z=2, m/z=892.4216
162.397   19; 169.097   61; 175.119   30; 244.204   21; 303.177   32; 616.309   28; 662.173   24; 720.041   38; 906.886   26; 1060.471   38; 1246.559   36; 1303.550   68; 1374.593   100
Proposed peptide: LGAPAAGGEEEWGQQQR
P(correct): 90%
Modifications: none
Error: +0.1 ppm
Share of listed intensity explained: 76%
Backbone bonds with an ion: 7 of 16
From protein: Protein HEXIM1 (HEXIM1, O94992)
Protein positions: 130-146
Species: Homo sapiens
Measured neutral mass: 1782.829 Da
Residues the ladder does not order: L1-A5, G8-E9, E10-W12, G13-Q15
Peak identities: 169.097 internal AP | 175.119 y1 | 303.177 y2 | 616.309 y5 | 1060.471 y8 | 1246.559 y10 | 1303.550 y11 | 1374.593 y12

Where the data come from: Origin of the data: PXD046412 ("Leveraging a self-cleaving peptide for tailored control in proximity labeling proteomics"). Material from Homo sapiens was analysed. Protein digestion was performed with trypsin. The measurements were made on Q Exactive HF. These are deconvoluted peaks, so an ion of higher charge, the precursor included, can appear at its 1+ m/z.